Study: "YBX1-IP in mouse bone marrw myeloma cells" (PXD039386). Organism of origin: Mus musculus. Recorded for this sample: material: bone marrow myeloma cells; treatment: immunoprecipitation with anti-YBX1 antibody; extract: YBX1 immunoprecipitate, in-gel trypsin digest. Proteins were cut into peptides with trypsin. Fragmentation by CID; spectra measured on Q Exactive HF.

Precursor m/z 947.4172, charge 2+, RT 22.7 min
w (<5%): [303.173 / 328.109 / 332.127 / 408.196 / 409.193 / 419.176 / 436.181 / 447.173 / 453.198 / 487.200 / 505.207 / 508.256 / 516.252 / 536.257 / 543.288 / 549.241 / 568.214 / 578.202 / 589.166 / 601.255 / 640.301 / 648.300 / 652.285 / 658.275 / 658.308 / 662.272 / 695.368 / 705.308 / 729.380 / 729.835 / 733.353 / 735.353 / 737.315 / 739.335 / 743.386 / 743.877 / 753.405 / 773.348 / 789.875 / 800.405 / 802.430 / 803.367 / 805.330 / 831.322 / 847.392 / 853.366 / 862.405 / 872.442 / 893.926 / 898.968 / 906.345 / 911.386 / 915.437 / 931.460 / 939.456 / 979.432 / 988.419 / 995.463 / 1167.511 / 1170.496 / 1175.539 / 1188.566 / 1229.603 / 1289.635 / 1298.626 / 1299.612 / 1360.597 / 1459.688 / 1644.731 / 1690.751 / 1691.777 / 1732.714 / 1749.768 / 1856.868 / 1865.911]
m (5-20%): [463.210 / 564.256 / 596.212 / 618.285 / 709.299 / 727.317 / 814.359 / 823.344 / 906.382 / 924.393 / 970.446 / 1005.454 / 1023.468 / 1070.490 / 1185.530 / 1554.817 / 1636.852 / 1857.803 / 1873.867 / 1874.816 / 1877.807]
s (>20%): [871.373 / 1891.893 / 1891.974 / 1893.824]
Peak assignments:
  303.173 y2 +QR
  463.210 y3 +C[Carbamidomethyl]
  564.256 y4 +T
  727.317 y5 +Y
  814.359 y6 +S
  871.373 y7 +G
  970.446 y8 +V
  536.257 y9^2 +T
  1185.530 y10 +N
  1298.626 y11 +I
  729.835 y12^2 +C[Carbamidomethyl]
  773.348 y13^2 +S
  1749.768 y15 +GF
  436.181 b4
  596.212 b5 +C[Carbamidomethyl]
  709.299 b6 +I
  823.344 b7 +N
  924.393 b8 +T
  1023.468 b9 +V
  1167.511 b11 +GS
  853.366 y7-18
  1732.714 y15-17
  578.202 b5-18
  805.330 b7-18
  906.382 b8-18
  1005.454 b9-18
  995.463 a9
  1893.824 p
Peptide: [Carbamidomethyl]-SGFSC[Carbamidomethyl]INTVGSYTC[Carbamidomethyl]QR
How sure: more likely than not
Precursor neutral mass: 1892.820 Da